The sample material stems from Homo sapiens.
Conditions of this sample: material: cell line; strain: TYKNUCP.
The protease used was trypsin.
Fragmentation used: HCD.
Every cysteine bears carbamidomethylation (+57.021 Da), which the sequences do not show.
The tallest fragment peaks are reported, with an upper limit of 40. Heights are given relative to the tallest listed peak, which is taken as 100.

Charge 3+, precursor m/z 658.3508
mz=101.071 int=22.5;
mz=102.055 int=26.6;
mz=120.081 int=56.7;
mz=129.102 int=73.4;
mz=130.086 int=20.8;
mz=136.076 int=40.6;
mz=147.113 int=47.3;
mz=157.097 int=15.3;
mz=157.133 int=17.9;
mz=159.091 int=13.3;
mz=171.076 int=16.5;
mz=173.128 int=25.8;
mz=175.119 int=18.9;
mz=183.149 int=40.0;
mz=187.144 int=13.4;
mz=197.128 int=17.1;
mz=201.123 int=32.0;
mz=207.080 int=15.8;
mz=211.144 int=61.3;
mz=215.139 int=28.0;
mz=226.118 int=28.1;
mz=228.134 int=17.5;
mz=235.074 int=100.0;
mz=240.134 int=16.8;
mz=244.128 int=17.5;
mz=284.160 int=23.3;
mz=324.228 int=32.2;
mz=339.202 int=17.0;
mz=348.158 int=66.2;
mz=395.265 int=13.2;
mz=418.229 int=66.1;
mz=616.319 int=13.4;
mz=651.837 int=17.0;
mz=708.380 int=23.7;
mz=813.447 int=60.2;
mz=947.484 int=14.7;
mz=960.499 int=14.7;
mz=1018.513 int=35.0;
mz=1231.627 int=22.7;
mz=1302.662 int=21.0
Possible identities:
1. M(+15.99)SLPLLAGGVADDINTNKK [0.90]
Mods: oxidation on M1
Chemical formula: C84H145N23O29S
Calculated mass: 1972.0299 Da
Error: +0.3 ppm
Intensity explained: 52%
Backbone bonds with an ion: 8 of 18
Species: Homo sapiens
Marked peaks:
m/z 129.102: y1-H2O
m/z 130.086: y1-NH3
m/z 147.113: y1
m/z 171.076: b2-CH4SO
m/z 207.080: a2
m/z 228.134: internal-GVA
m/z 235.074: b2
m/z 284.160: b3-CH4SO
m/z 324.228: internal-LPL
m/z 348.158: b3
m/z 395.265: internal-PLLA
m/z 616.319: y12++
m/z 651.837: y13++
m/z 708.380: y14++
m/z 813.447: y16++
m/z 947.484: y8
m/z 1018.513: y9
m/z 1231.627: y12
m/z 1302.662: y13